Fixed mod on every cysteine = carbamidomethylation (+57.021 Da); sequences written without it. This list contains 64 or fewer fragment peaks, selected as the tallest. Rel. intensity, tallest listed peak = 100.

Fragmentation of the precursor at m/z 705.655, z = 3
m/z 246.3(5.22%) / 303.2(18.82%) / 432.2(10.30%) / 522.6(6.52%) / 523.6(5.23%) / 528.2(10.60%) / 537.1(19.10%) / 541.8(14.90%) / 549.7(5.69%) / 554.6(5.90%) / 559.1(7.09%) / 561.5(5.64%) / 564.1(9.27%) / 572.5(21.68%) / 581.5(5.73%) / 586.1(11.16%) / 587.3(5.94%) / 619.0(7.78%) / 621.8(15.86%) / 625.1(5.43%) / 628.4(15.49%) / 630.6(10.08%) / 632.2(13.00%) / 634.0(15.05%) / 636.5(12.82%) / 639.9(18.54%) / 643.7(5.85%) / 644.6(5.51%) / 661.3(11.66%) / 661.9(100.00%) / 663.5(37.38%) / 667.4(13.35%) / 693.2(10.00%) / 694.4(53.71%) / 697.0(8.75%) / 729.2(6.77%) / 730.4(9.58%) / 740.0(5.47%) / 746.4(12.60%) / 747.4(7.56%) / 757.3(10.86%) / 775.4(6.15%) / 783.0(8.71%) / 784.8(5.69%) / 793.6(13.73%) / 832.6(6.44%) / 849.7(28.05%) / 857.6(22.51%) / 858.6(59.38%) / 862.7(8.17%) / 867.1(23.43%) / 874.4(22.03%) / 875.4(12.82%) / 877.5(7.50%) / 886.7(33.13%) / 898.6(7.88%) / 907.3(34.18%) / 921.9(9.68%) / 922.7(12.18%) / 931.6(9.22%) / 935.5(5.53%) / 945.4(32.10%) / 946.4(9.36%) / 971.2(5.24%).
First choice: KRSVSHGS[+79.9663]NHAQNAEEQR
Confidence in the match: 0.40
Also possible: KRS[+79.9663]VSHGSNHAQNAEEQR, 0.40; KRSVS[+79.9663]HGSNHAQNAEEQR, 0.15
Peaks accounted for, taking the likeliest candidate: y2 = 303.2 | y3 = 432.2 | y9²⁺ = 541.8 | b10²⁺ = 586.1 | y5 = 632.2 | b12-H3PO4²⁺ = 636.5 | y12-H3PO4²⁺ = 661.9 | a6 = 667.4 | b13-H3PO4²⁺ = 693.2 | y13-H3PO4²⁺ = 730.4 | y6 = 746.4 | y6 isotope = 747.4 | b15-H3PO4²⁺ = 793.6 | y16-H3PO4²⁺ = 867.1 | y7 = 874.4 | y7 isotope = 875.4 | b16²⁺ = 907.3 | b17-H3PO4²⁺ = 921.9 | b9-H3PO4 = 935.5 | y8 = 945.4 | y8 isotope = 946.4

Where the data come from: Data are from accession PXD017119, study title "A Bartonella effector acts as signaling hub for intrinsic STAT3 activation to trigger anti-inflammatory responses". Source species: Mus musculus. Experimental condition: strain: JAWS II; extract: TiO2 phosphopeptide enrichment. Instrument used: LTQ Orbitrap Elite. Expect fragment mass errors of up to 0.5 m/z.